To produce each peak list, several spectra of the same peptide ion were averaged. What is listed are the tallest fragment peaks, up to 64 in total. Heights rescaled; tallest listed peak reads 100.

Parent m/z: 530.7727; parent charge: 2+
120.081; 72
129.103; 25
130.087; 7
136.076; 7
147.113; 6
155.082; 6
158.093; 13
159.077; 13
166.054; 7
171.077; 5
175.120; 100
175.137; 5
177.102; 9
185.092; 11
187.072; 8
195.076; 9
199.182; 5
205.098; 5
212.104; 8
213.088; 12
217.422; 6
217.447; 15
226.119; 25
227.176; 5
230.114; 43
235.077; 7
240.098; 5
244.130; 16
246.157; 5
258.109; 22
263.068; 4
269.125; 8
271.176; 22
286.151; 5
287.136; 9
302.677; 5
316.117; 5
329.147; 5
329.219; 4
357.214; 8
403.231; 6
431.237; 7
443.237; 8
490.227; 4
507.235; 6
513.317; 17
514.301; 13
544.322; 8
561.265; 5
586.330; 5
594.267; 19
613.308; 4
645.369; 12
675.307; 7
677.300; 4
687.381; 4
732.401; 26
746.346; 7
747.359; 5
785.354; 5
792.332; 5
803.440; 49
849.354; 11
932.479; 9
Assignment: (+57.02)-AEASTLQQR
Estimated probability: 0.65
Next best: AE(+57.02)ASTLQQR (confidence 0.30)
Positional isomers that this scan does not fully resolve.
Taxon: Escherichia coli
Labelled peaks (best match):
175.12 → y1
431.24 → y3
544.32 → y4
645.37 → y5
732.40 → y6
803.44 → y7
932.48 → y8
258.11 → b2
329.15 → b3
158.09 → y1-NH3
286.15 → y2-NH3
240.10 → b2-H2O
230.11 → a2

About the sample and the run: This sample is of Escherichia coli origin. Ion dissociation was performed by HCD.